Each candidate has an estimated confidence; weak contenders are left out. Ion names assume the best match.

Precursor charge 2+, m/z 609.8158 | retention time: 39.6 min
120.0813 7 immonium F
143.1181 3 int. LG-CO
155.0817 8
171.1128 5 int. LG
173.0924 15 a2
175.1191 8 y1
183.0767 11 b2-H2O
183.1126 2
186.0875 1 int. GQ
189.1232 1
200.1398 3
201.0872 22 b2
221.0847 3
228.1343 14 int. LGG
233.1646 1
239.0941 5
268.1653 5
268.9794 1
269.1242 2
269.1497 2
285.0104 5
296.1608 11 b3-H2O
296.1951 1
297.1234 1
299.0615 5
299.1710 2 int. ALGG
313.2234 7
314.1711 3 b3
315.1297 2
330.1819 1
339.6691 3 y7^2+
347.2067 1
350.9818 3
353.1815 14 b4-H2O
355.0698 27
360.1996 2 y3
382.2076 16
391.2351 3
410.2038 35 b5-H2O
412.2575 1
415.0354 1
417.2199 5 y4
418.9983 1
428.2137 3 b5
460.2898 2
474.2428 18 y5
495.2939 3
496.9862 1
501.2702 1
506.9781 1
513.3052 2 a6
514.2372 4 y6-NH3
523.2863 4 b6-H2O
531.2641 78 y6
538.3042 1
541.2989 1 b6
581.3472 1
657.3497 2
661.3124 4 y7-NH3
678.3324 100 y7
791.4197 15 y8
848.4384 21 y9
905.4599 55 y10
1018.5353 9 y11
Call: EALGGLFGGGGQR (confidence 0.99)
Modifications: none
Molecular formula: C52H83N17O17
Mass error: +1.4 ppm
Matched intensity: 80%
Cleavages seen: 10 of 12
Precursor neutral mass: 1217.617 Da
Order taken from the database: E1-A2, G11-Q12

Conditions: Species of origin: Homo sapiens. The fragments were produced by HCD.